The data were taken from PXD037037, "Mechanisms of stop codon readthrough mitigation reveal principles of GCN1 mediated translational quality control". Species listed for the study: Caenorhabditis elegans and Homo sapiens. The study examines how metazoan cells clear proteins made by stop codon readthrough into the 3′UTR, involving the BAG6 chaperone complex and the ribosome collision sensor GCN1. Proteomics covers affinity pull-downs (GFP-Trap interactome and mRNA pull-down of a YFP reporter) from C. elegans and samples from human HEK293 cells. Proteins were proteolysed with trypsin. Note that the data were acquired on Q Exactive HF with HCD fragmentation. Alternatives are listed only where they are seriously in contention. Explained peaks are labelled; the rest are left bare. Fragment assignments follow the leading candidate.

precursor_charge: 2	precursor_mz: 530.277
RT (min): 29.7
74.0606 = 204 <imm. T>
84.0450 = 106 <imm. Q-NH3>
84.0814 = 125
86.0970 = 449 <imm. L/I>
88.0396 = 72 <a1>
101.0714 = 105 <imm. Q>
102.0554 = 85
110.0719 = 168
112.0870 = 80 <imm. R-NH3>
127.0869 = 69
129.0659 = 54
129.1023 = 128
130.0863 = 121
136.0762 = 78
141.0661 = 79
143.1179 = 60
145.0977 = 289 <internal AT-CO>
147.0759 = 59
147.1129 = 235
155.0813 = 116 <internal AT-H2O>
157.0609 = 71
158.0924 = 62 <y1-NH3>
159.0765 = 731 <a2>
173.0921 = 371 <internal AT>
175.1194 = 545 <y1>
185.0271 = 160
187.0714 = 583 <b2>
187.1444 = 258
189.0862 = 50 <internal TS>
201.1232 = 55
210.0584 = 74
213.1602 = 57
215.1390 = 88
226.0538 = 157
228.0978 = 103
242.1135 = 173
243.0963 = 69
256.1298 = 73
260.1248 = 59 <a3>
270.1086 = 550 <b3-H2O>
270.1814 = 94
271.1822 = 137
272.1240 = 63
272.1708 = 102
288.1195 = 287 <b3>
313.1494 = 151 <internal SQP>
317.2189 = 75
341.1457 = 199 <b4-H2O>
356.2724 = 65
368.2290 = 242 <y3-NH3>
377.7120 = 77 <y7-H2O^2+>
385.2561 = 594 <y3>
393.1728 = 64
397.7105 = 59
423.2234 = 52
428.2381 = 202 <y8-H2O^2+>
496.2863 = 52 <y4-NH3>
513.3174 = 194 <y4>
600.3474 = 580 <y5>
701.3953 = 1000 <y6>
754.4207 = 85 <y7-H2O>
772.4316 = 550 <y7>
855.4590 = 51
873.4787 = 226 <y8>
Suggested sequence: DATATSQPLR (very high, 99%)
PTMs: none
Elemental formula: C43H74N14O17
Calculated monoisotopic mass: 1058.5356 Da
Cleavages seen: 7 of 9
Protein: Aminopeptidase-like protein AC3.5 (AC3.5, Q17405)
Taxon: Caenorhabditis elegans
Observed mass: 1058.539 Da
Residues the ladder does not order: D1-A2, P8-L9